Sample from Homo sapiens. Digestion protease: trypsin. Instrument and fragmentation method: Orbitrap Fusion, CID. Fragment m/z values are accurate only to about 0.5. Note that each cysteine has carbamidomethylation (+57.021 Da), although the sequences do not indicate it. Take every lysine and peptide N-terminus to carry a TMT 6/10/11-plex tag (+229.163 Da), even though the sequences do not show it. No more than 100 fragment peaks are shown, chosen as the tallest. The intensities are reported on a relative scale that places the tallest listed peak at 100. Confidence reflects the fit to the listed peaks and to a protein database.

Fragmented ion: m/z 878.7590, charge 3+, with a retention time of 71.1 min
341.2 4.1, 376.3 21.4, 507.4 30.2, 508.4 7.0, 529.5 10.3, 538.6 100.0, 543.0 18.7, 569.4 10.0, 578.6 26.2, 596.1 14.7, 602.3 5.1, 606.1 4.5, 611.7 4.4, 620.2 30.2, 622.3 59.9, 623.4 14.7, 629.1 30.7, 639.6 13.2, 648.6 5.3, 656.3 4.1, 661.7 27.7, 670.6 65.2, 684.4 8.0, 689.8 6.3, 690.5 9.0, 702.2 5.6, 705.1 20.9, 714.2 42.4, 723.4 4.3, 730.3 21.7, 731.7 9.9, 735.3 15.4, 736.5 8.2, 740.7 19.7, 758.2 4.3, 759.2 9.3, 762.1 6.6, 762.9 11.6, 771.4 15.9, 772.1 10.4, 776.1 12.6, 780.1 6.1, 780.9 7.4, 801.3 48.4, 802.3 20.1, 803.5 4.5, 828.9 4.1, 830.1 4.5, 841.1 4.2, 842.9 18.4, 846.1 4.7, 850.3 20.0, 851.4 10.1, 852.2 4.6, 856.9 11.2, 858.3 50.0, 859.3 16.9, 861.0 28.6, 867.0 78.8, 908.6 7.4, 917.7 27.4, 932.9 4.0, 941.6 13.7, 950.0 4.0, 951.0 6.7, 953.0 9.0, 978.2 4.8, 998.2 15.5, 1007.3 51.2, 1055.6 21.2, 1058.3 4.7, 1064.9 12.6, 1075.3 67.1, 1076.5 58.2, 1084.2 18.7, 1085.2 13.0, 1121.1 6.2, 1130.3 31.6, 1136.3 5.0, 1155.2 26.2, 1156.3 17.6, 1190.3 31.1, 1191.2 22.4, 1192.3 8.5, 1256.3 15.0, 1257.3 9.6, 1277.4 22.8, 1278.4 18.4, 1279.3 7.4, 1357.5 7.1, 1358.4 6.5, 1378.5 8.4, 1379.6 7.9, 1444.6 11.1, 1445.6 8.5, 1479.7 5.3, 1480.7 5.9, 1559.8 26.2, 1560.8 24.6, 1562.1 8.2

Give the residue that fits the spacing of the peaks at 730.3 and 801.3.
A difference of 71.0 is observed; it matches alanine (A), residue mass 71.0.

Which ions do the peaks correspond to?
376.3 [y1+]; 507.4 [y2+]; 508.4 [y2+ isotope]; 602.3 [b3+]; 622.3 [y3+]; 623.4 [y3+ isotope]; 629.1 [b10++]; 689.8 [y10++]; 702.2 [a4+]; 730.3 [b4+]; 735.3 [y4+]; 740.7 [y11++]; 771.4 [b13-H2O++]; 776.1 [y12++]; 801.3 [b5+]; 802.3 [b5+ isotope]; 828.9 [b14++]; 850.3 [y5+]; 851.4 [y5+ isotope]; 858.3 [b6+]; 859.3 [b6+ isotope]; 917.7 [y15++]; 941.6 [b16-H2O++]; 953.0 [y16++]; 978.2 [y6+]; 1007.3 [b17++]; 1055.6 [b18-H2O++]; 1064.9 [b18++ or y18-H2O++]; 1075.3 [y7+]; 1121.1 [b19-H2O++]; 1130.3 [b19++]; 1155.2 [b9+]; 1156.3 [b9+ isotope]; 1190.3 [y8+]; 1191.2 [y8+ isotope]; 1256.3 [b10+]; 1257.3 [b10+ isotope]; 1277.4 [y9+]; 1278.4 [y9+ isotope]; 1357.5 [b11+]; 1358.4 [b11+ isotope]; 1378.5 [y10+]; 1379.6 [y10+ isotope]; 1444.6 [b12+]; 1445.6 [b12+ isotope]; 1479.7 [y11+]; 1480.7 [y11+ isotope]; 1559.8 [b13+]; 1560.8 [b13+ isotope]

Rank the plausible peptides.
- EENQAGPEATTSDPQDLDMK, 99%

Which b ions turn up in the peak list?
b3, b4, b5, b6, b9, b10, b11, b12, b13, b14, b17 and b19.

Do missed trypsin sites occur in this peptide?
The peptide contains none.

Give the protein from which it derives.
Paralemmin-1 (PALM, O75781), residues 358 to 377.